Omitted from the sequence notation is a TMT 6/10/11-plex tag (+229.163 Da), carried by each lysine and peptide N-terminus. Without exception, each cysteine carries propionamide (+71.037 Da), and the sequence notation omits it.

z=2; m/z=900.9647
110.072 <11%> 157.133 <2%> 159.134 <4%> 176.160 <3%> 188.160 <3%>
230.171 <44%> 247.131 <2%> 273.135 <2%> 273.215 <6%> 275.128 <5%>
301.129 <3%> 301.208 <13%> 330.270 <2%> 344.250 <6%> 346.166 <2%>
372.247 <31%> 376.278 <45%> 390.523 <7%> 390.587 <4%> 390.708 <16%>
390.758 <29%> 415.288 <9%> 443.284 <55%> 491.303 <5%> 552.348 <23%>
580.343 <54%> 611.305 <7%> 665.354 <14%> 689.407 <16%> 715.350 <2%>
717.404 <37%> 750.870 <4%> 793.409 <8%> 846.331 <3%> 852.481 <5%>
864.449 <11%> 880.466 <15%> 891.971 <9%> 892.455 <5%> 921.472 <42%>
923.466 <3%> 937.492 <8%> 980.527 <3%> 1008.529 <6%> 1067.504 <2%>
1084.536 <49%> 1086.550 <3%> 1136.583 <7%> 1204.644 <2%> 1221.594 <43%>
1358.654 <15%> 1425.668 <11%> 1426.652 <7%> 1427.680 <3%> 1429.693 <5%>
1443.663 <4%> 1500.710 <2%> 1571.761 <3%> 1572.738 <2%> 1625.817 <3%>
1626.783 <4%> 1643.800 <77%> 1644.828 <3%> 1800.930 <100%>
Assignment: AAAHHYGAQCDK (confidence 0.99)
Calculated monoisotopic mass: 1799.9143 Da; Mass error: +0.3 ppm; Matched intensity: 79%; Bond coverage: 11 of 11; From protein: NADH dehydrogenase [ubiquinone] 1 alpha subcomplex subunit 8 (Ndufa8, Q9DCJ5); Species: Mus musculus; Measured neutral mass: 1799.915 Da
Peak annotations: {"110.072": "imm. H", "230.171": "tag ion", "247.131": "internal HH-CO", "273.135": "internal HY-CO", "273.215": "a1", "275.128": "internal HH", "301.129": "internal HY", "301.208": "b1", "344.250": "a2", "346.166": "internal AHH", "372.247": "b2", "376.278": "y1", "415.288": "a3", "443.284": "b3", "491.303": "y2", "552.348": "a4", "580.343": "b4", "611.305": "y8²⁺", "665.354": "y3", "689.407": "a5", "715.350": "y10²⁺", "717.404": "b5", "750.870": "y11²⁺", "793.409": "y4", "864.449": "y5", "880.466": "b6", "891.971": "prec-H2O²⁺", "892.455": "prec-NH3²⁺", "921.472": "y6", "937.492": "b7", "980.527": "a8", "1008.529": "b8", "1067.504": "y7-NH3", "1084.536": "y7", "1136.583": "b9", "1221.594": "y8", "1358.654": "y9", "1425.668": "b11", "1429.693": "y10", "1800.930": "prec"}

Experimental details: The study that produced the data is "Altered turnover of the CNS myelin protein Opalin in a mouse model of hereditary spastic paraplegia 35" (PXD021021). The sample was taken from Mus musculus. Experimental condition: material: brain myelin; mixed conditions: wild type and FA2H knockout at 6, 13 and 17 months. The enzyme used for digestion was trypsin. The experiment used LTQ Orbitrap Velos as its mass spectrometer. These are deconvoluted peaks, so an ion of higher charge, the precursor included, can appear at its 1+ m/z.